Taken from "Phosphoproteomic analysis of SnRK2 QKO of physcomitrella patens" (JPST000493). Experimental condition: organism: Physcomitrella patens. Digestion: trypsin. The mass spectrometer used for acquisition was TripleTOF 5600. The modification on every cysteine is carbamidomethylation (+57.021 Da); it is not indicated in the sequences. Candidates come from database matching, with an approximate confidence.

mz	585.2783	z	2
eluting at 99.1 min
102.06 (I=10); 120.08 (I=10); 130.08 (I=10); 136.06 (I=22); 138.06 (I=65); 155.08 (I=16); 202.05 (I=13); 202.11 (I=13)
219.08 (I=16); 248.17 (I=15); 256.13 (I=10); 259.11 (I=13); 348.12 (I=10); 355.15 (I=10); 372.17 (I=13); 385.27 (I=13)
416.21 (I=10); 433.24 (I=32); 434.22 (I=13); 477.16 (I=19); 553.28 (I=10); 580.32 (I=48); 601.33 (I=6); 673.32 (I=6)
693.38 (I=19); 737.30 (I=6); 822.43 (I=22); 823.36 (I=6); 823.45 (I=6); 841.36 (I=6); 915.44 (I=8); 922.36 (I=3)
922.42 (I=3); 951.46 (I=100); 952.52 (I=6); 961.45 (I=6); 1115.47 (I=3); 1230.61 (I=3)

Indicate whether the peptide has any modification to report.
Yes. Modification entry: oxidation on M2.

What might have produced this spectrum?
AM(+15.99)EEIFGQTK 0.99

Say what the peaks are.
951.46 [y8], 433.24 [y4], 822.43 [y7], 477.16 [b4], 693.38 [y6], 219.08 [b2], 372.17 [int. EEI], 348.12 [b3], 120.08 [immonium F], 416.21 [y4-NH3], 737.30 [b6]

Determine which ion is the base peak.
The ion y8 accounts for m/z 951.46: the last 8 residues (EEIFGQTK), charge 1+.

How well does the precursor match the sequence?
Error in ppm: -1.2 (calculated m/z 585.2790).

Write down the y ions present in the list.
y4, y6, y7 and y8.

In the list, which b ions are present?
b2, b3, b4 and b6.